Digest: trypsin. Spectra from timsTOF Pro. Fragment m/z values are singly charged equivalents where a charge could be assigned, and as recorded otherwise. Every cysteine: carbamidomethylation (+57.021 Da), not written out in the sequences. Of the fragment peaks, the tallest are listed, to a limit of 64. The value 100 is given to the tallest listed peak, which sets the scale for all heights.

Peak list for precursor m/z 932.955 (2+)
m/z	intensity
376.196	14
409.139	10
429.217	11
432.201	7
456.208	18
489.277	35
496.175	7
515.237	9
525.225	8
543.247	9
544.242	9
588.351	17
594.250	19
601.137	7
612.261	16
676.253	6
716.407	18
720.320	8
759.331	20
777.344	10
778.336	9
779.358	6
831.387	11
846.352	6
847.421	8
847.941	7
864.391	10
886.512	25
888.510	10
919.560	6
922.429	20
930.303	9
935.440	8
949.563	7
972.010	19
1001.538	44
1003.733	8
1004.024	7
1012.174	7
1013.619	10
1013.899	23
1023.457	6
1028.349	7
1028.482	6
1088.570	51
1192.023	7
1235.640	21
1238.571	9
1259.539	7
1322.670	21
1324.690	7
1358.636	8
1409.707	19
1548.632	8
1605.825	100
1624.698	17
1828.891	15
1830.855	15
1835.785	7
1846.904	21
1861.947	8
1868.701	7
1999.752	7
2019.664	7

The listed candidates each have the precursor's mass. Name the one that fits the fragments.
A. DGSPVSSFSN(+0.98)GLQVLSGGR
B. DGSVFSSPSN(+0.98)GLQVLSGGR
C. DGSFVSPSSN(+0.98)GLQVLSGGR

A fits best.

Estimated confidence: confident
Labelled peaks:
376.196,y4
489.277,y5 +L
588.351,y6 +V
716.407,y7 +Q
886.512,y9 +GL
1001.538,y10 +N(+0.98)
1088.570,y11 +S
1235.640,y12 +F
1322.670,y13 +S
1409.707,y14 +S
1605.825,y16 +PV
456.208,b5
543.247,b6 +S
777.344,b8 +SF
525.225,b6-H2O
612.261,b7-H2O
759.331,b8-H2O
1358.636,b14-H2O